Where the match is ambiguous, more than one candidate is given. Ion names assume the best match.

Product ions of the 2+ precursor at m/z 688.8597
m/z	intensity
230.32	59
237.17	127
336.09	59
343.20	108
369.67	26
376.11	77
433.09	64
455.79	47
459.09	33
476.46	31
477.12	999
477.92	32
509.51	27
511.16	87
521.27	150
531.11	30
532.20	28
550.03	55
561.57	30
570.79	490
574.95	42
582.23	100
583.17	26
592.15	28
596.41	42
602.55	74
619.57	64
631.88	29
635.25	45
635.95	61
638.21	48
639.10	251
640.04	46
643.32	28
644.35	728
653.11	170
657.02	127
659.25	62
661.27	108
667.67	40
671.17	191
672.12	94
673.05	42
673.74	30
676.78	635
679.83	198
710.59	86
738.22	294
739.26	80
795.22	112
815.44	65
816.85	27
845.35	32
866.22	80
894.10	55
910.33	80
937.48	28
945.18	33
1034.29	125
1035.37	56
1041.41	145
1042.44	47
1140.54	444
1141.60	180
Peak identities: 237.17 y2 +M[Oxidation]A | 336.09 y3 +V | 639.10 y6 +GDM | 738.22 y7 +V | 795.22 y8 +G | 866.22 y9 +A | 1034.29 y11 +PA | 343.20 b1 +[TMT6plex]-L | 511.16 b3 +PA | 910.33 b8 | 1041.41 b9 +M | 1140.54 b10 +V | 582.23 b4 or y5 | 679.83 precursor-H2O(2+) | 640.04 y6+i | 739.26 y7+i | 1035.37 y11+i | 1042.44 b9+i | 1141.60 b10+i
Possible peptides:
* [TMT6plex]-LPAAGVGDMVM[Oxidation]A (confidence 0.99)
Monoisotopic mass: 1375.7042 Da | Mass error: +0.4 ppm | Cleavages seen: 8 of 11 | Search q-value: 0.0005 | Protein match: Large ribosomal subunit protein uL14 (RPL23, P62829) | Measured neutral mass: 1375.705 Da | Termini: one end was not made by the enzyme

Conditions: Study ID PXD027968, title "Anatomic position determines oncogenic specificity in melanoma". Sample: Homo sapiens. Experimental condition: strain: WM3918; material: melanoma cells; genotype: CRKL overexpression; extract: anti-V5 immunoprecipitation; multiplexed groups: V5-tagged CRKL bait (6 replicates) and untagged CRKL control (5 replicates). Proteins were proteolysed with trypsin. Spectra were recorded on Orbitrap Fusion Lumos using CID fragmentation. Fragment m/z values are accurate only to about 0.5.